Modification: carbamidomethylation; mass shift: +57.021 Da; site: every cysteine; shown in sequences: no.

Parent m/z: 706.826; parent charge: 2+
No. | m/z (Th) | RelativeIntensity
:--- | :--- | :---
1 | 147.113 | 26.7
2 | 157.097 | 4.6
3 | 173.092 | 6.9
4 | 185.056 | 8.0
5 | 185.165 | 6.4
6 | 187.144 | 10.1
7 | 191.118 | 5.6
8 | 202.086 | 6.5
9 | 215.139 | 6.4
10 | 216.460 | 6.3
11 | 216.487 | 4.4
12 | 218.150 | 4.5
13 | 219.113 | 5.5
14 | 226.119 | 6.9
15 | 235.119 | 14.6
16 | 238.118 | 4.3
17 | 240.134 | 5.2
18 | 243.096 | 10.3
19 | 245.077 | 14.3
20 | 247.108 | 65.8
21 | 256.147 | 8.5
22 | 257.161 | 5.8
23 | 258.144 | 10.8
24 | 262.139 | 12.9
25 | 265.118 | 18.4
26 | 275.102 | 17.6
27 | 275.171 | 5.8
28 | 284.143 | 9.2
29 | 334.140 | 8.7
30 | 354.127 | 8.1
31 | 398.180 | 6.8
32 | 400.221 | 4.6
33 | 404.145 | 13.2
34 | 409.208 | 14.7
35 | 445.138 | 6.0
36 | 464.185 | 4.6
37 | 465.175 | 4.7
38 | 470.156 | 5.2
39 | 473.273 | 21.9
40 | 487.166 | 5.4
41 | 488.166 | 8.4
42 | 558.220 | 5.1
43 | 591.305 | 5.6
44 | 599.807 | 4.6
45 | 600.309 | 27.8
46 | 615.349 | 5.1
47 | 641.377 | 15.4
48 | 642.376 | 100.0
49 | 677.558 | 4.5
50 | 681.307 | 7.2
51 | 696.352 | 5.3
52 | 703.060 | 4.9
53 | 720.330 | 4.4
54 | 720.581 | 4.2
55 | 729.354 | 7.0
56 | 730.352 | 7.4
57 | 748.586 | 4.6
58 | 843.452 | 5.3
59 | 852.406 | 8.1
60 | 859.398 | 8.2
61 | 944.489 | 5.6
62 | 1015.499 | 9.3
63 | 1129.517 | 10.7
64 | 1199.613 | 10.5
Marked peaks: 147.113 is y1, 473.273 is y4, 852.406 is y7, 1129.517 is y9, 284.143 is b2, 398.180 is b3, 256.147 is a2
Sequences that fit:
* PWNYTYDPQTK | 0.50
* PWNYTYDPTQK | 0.05
Two adjacent residues could be the other way round.

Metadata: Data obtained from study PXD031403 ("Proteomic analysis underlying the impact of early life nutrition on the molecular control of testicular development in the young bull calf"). The sample originates from Bos taurus. Conditions of this sample: material: testes parenchyma. Protease: trypsin. For these measurements the instrument was Q Exactive and fragmentation was done by HCD.